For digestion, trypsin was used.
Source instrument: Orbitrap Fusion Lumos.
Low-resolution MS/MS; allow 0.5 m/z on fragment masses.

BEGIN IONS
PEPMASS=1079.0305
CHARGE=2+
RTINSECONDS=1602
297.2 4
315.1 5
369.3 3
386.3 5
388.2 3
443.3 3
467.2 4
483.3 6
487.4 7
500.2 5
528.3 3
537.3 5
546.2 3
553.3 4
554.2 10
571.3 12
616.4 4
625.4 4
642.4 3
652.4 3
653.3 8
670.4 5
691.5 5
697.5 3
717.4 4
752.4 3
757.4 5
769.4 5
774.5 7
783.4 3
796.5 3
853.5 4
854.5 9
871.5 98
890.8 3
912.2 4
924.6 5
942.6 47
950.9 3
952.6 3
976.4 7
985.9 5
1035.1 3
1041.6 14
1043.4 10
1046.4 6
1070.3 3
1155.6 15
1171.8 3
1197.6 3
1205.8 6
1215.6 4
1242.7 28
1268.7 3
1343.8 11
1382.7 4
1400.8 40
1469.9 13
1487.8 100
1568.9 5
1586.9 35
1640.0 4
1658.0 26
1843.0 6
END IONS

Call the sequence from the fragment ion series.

Neutral precursor mass: 2156.046 Da, from m/z 1079.0305 at charge 2+.

Start at 19.018 (water plus a proton) and follow the y series from the C-terminus:
y(n) 388.2: +369.2 = an unassigned stretch
y(n) 487.4: +99.2 = V
y(n) 616.4: +129.0 = E
y(n) 717.4: +101.0 = T
y(n) 774.5: +57.1 = G
y(n) 871.5: +97.0 = P
y(n) 942.6: +71.1 = A
y(n) 1041.6: +99.0 = V
y(n) 1155.6: +114.0 = N
y(n) 1242.7: +87.1 = S
y(n) 1343.8: +101.1 = T
y(n) 1400.8: +57.0 = G
y(n) 1487.8: +87.0 = S
y(n) 1586.9: +99.1 = V
y(n) 1658.0: +71.1 = A
y(n) 1843.0: +185.0 = a mass that would fit A + N, or G + K/Q
Subtracting the last y ion from MH+: 314.1 = a mass that would fit K/Q + W

From the N-terminus, the b series, with one proton (1.007) as its origin:
b(n) 315.1: +314.1 = a mass that would fit K/Q + W
b(n) 500.2: +185.1 = a mass that would fit A + N, or G + K/Q
b(n) 571.3: +71.1 = A
b(n) 670.4: +99.1 = V
b(n) 757.4: +87.0 = S
b(n) 1215.6: +458.2 = an unassigned stretch

These steps get as far as {314.1}{185.1}AVSGTSNVAPGTEV{369.2}, leaving the gaps open.

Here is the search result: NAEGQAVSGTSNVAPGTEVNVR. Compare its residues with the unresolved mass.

314.1: NAE, 314.123 by calculation
185.1: GQ, 185.080 by calculation
369.2: NVR, 369.212 by calculation
Total: 2156.046 Da calculated, 2156.046 Da from the precursor.

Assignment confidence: 0.99
Assigned peaks: {"388.2": "y3", "487.4": "y4", "616.4": "y5", "717.4": "y6", "774.5": "y7", "871.5": "y8", "942.6": "y9", "1041.6": "y10", "1155.6": "y11", "1242.7": "y12", "1343.8": "y13", "1400.8": "y14", "1487.8": "y15", "1586.9": "y16", "1658.0": "y17", "1843.0": "y19", "315.1": "b3", "500.2": "b5", "571.3": "b6", "670.4": "b7", "757.4": "b8", "1215.6": "b13", "853.5": "y8-H2O", "854.5": "y8-NH3", "924.6": "y9-H2O", "1382.7": "y14-H2O", "1469.9": "y15-H2O", "1568.9": "y16-H2O", "1640.0": "y17-H2O", "297.2": "b3-H2O", "483.3": "b5-NH3", "553.3": "b6-H2O", "554.2": "b6-NH3", "652.4": "b7-H2O", "653.3": "b7-NH3", "796.5": "b9-H2O", "1197.6": "b13-H2O", "1268.7": "b14-H2O", "642.4": "a7"}